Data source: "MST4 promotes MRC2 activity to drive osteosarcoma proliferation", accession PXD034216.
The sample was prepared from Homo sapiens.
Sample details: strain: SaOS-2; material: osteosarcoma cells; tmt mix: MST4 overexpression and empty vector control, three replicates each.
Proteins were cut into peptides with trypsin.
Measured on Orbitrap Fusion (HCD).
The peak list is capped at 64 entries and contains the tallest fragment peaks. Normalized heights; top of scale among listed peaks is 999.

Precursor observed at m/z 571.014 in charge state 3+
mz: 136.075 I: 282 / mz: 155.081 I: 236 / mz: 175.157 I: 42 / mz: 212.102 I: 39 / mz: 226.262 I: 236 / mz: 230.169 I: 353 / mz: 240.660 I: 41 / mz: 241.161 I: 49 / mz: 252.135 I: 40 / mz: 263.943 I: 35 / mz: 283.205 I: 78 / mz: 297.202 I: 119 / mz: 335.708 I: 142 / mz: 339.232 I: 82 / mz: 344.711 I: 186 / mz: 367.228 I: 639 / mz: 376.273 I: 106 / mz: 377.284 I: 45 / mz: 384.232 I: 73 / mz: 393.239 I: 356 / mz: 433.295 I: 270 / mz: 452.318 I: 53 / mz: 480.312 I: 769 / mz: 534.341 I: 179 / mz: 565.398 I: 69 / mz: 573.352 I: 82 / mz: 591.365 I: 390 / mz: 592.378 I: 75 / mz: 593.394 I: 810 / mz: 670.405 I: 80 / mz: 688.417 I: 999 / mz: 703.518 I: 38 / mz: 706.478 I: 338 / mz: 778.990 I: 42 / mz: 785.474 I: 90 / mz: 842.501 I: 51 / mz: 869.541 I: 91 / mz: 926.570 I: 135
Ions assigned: 136.075 -> Imm-Y; 155.081 -> int GP; 230.169 -> whole tag; 240.660 -> b2^2+; 252.135 -> int GPP; 297.202 -> b3^2+; 335.708 -> y5-H2O^2+; 339.232 -> a1; 344.711 -> y5^2+; 367.228 -> b1; 376.273 -> y1; 384.232 -> y6-H2O^2+; 393.239 -> y6^2+; 433.295 -> y2; 452.318 -> a2; 480.312 -> b2; 534.341 -> y3; 565.398 -> a3; 573.352 -> y4-H2O; 591.365 -> y4; 593.394 -> b3; 670.405 -> y5-H2O; 688.417 -> y5; 706.478 -> b4; 785.474 -> y6; 842.501 -> y7; 869.541 -> b5; 926.570 -> b6
Top hit: (tmt)-HILLYGPPGTGK(tmt) [50%]; else (tmt)-HLLLYGPPGTGK(tmt) [50%]
These differ only by I and L, which have the same mass.
Neutral mass: 1710.020 Da